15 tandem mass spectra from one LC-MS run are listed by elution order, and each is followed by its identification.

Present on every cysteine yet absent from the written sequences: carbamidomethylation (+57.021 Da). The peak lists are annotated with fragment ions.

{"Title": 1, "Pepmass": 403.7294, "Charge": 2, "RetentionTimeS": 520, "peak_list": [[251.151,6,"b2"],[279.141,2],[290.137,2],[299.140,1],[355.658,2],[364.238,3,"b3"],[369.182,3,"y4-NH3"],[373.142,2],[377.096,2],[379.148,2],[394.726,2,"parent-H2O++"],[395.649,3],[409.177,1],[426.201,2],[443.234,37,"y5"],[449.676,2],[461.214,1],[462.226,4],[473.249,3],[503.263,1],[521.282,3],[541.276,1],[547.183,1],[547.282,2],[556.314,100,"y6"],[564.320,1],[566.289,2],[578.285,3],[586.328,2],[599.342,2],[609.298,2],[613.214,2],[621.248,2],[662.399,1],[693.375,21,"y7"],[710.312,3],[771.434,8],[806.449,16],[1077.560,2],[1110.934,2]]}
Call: LHLGPGGR
Chance of being right: 90%
Elemental formula: C35H59N13O9 | Error: -14.4 ppm | Cleavages seen: 3 of 7 | Protein's organism: Periconia digitata

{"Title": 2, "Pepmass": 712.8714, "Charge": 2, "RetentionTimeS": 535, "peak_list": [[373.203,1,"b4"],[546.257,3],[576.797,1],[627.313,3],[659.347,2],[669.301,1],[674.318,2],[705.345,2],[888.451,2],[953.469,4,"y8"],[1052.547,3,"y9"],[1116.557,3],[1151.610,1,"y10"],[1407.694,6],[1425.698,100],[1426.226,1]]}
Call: SSVVVQQHVQGEK
Chance of being right: 90%
Elemental formula: C60H101N19O21 | Error: -9.6 ppm | Cleavages seen: 3 of 12 | Protein's organism: Periconia digitata

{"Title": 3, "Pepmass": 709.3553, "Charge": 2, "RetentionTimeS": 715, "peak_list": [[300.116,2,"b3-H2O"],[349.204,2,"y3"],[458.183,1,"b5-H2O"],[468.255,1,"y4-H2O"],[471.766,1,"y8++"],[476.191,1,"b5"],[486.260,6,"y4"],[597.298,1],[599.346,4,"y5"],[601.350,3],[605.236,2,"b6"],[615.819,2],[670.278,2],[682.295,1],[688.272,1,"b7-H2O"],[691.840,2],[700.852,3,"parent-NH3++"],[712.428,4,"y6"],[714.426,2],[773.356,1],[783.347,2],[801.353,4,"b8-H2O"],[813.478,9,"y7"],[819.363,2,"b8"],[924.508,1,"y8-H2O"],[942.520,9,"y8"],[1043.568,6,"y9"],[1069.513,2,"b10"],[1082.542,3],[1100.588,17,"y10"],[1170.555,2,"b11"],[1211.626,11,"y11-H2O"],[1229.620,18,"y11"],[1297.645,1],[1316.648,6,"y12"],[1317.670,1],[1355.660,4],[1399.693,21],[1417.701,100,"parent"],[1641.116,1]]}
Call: TSEGTETILHTTK
Chance of being right: 99%
Elemental formula: C59H100N16O24 | Error: -9.6 ppm | Cleavages seen: 11 of 12 | Protein's organism: Periconia digitata

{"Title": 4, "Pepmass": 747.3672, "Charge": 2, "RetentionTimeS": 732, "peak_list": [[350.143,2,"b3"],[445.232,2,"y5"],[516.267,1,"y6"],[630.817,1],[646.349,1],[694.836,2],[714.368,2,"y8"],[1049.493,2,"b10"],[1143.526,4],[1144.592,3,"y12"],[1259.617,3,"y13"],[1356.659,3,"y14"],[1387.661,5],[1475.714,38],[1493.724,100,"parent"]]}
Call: HPDPYVAPTAPGGSK
Chance of being right: 90%
Elemental formula: C67H100N18O21 | Error: -7.5 ppm | Cleavages seen: 6 of 14 | Protein's organism: Periconia digitata

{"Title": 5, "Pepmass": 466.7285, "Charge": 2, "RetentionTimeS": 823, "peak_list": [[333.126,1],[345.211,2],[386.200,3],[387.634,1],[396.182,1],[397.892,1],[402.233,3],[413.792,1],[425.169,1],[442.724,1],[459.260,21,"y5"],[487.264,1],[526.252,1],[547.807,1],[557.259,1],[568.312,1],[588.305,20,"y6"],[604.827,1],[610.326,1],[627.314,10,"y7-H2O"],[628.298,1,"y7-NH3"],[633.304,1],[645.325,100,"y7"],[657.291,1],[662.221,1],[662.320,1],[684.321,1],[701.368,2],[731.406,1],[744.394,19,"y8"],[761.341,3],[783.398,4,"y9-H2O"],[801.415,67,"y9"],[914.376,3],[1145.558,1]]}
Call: MGVGEGGIGR
Chance of being right: 99%
Elemental formula: C37H65N13O13S | Error: -13.0 ppm | Cleavages seen: 5 of 9 | Protein's organism: Periconia digitata

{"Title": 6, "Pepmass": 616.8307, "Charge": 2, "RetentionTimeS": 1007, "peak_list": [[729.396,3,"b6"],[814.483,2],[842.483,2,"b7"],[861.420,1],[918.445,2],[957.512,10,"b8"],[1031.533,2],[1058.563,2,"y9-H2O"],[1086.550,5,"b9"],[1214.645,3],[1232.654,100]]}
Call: RPFLTNIDEK
Chance of being right: 90%
Elemental formula: C55H89N15O17 | Error: -7.5 ppm | Cleavages seen: 4 of 9 | Protein's organism: Periconia digitata

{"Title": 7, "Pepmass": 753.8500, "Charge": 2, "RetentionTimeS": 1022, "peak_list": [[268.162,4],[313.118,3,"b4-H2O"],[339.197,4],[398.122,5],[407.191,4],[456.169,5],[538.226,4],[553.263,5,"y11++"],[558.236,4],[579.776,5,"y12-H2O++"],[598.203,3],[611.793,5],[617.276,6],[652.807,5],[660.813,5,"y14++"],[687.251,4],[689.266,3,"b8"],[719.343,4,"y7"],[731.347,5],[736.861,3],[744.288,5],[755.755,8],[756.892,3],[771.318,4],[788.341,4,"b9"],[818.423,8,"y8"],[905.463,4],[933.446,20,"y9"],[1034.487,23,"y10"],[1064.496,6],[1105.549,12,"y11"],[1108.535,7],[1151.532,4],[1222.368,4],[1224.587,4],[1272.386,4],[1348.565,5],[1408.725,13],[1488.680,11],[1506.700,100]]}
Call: ADGSAATDVSDADIAK
Chance of being right: 90%
Elemental formula: C60H99N17O28 | Error: +0.6 ppm | Cleavages seen: 6 of 15 | Protein's organism: Periconia digitata

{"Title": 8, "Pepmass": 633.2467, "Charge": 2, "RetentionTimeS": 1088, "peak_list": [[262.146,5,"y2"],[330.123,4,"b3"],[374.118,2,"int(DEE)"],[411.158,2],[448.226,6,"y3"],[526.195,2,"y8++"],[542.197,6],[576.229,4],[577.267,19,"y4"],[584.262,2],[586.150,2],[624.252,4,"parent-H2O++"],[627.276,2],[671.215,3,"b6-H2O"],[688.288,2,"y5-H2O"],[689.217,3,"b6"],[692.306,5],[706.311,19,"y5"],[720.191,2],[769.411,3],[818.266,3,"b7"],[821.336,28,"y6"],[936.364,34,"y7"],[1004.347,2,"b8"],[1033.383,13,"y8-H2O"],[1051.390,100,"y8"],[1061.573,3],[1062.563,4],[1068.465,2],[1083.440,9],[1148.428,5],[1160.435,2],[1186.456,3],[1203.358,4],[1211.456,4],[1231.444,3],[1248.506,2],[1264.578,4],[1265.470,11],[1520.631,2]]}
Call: DVDDDEEWSR
Chance of being right: 99%
Elemental formula: C51H72N14O24 | Error: -4.4 ppm | Cleavages seen: 7 of 9 | Protein's organism: Periconia digitata

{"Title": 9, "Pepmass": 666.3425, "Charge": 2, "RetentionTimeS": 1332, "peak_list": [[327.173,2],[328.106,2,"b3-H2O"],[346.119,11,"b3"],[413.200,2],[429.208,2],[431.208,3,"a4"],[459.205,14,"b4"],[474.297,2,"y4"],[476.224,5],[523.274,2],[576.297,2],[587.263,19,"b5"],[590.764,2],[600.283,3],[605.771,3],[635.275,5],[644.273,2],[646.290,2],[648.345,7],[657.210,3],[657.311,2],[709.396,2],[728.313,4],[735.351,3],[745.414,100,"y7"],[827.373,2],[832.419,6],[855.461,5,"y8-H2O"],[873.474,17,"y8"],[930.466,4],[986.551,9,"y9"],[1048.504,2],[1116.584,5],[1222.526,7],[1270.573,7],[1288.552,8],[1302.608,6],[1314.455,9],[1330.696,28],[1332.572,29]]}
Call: TDELQPSSVSLR
Chance of being right: 90%
Elemental formula: C55H94N16O22 | Error: -1.8 ppm | Cleavages seen: 4 of 11 | Protein's organism: Periconia digitata

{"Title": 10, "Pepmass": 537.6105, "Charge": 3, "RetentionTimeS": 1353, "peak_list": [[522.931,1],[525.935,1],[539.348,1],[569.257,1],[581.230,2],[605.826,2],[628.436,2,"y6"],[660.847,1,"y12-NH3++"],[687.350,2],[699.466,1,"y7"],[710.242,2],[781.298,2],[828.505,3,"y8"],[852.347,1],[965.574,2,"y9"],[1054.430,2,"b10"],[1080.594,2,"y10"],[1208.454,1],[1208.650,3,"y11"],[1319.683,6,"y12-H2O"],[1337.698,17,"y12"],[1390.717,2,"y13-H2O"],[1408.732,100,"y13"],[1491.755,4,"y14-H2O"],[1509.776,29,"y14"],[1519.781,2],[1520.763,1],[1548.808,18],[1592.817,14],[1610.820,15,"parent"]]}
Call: TTAEQDHEAAIALLK
Chance of being right: 99%
Elemental formula: C69H115N19O25 | Error: -13.3 ppm | Cleavages seen: 10 of 14 | Protein's organism: Periconia digitata

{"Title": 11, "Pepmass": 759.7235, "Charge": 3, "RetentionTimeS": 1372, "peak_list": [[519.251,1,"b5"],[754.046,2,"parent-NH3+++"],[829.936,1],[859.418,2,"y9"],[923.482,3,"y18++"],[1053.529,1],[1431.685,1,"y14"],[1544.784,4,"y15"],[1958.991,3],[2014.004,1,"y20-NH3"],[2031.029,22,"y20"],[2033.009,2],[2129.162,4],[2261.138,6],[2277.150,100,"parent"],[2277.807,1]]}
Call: FVANSTIIQHIGHPSEAATAGR
Chance of being right: 90%
Elemental formula: C99H157N31O31 | Error: -7.7 ppm | Cleavages seen: 6 of 21 | Protein's organism: Periconia digitata

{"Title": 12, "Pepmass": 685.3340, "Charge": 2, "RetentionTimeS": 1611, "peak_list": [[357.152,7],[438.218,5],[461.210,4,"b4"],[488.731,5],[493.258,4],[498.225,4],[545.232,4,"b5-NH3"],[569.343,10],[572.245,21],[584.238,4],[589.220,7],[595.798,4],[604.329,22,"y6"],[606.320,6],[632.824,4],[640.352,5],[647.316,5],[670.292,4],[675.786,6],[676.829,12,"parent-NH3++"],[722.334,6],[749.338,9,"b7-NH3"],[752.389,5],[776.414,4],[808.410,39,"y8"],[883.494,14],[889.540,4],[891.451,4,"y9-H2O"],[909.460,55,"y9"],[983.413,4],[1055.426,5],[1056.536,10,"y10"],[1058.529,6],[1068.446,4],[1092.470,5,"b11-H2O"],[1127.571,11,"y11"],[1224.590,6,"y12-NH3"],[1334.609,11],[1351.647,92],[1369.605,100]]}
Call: QNAFTGFAGSEIK
Chance of being right: 90%
Elemental formula: C61H92N16O20 | Error: -10.2 ppm | Cleavages seen: 5 of 12 | Protein's organism: Periconia digitata

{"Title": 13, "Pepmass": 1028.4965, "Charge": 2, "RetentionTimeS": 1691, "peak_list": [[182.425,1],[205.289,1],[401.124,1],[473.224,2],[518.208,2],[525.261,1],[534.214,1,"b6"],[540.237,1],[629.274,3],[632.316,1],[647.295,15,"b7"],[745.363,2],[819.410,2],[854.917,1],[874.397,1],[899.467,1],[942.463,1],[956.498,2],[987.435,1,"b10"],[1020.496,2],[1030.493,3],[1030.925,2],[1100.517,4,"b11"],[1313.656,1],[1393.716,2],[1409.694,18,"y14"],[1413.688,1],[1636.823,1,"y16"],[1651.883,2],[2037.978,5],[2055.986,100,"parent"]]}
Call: SSSSANIPENLPEVGGDGVAR
Chance of being right: 90%
Elemental formula: C84H138N26O34 | Error: -4.1 ppm | Cleavages seen: 5 of 20 | Protein's organism: Periconia digitata

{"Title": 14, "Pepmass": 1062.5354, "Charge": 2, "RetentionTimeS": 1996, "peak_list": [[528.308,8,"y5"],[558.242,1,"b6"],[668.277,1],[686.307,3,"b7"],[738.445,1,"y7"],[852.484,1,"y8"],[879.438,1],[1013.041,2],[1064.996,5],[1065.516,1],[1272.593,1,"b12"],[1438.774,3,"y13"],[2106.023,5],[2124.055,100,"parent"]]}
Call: NGSAIDQPVNFENPIPLNGK
Chance of being right: 90%
Elemental formula: C93H146N26O31 | Error: -4.0 ppm | Cleavages seen: 5 of 19 | Protein's organism: Periconia digitata

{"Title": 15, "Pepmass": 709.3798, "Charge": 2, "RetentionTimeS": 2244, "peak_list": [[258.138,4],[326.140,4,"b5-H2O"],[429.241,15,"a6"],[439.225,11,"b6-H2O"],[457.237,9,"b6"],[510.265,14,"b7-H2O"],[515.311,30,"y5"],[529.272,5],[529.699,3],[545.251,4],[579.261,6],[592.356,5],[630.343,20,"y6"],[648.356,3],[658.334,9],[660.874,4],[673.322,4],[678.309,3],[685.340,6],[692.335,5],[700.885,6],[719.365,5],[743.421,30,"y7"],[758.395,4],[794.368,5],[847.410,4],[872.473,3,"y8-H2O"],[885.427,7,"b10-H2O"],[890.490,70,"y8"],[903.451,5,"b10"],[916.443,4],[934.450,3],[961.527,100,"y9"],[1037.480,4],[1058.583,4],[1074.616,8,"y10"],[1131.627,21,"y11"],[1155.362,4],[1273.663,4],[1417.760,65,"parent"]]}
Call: TGGAGLAFLDPLTGK
Chance of being right: 99%
Elemental formula: C64H104N16O20 | Error: -11.4 ppm | Cleavages seen: 7 of 14 | Protein's organism: Periconia digitata

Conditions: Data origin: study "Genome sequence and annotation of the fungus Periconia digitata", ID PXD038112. The sample comes from Periconia digitata. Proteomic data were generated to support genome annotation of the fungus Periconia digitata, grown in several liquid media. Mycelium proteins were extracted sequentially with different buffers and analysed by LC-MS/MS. Recorded for this sample: strain: Y3 (CNCM I-4278); material: mycelium. The protein sample was treated with trypsin for digestion. The instrument in this experiment was timsTOF Pro.